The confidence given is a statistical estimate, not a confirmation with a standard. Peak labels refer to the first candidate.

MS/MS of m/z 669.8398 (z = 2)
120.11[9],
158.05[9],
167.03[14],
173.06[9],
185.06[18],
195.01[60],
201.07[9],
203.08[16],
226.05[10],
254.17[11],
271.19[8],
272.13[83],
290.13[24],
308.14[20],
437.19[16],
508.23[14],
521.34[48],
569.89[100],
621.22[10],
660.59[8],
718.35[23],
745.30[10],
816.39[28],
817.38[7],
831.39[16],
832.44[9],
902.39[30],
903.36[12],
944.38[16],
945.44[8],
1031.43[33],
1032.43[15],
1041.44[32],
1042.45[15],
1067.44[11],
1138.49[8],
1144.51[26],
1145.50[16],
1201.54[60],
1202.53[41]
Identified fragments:
185.06 → y1 +R(+10)
272.13 → y2 +S
718.35 → y6
831.39 → y7 +I
902.39 → y8 +A
1031.43 → y9 +E
1144.51 → y10 +L
1201.54 → y11 +G
195.01 → b2 +HG
308.14 → b3 +L
437.19 → b4 +E
508.23 → b5 +A
621.22 → b6 +I
1067.44 → b10
254.17 → y2-H2O
290.13 → b3-H2O
167.03 → a2 or y1-H2O
660.59 → p-H2O++
832.44 → y7 M+1
903.36 → y8 M+1
1032.43 → y9 M+1
1145.50 → y10 M+1
1202.53 → y11 M+1
Plausible peptides:
* HGLEAISIMDSR(+10) | 99%
Error: +1.0 ppm; Intensity explained: 62%; Bond coverage: 8 of 11; Taxon: Homo sapiens; Order not fixed by the main ion series: S7-D10

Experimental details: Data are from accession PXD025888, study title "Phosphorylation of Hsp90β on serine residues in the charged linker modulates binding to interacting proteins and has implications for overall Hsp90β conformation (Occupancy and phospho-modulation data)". The specimen is from Homo sapiens. The peptides were measured on Orbitrap Fusion. Expect fragment mass errors of up to 0.5 m/z.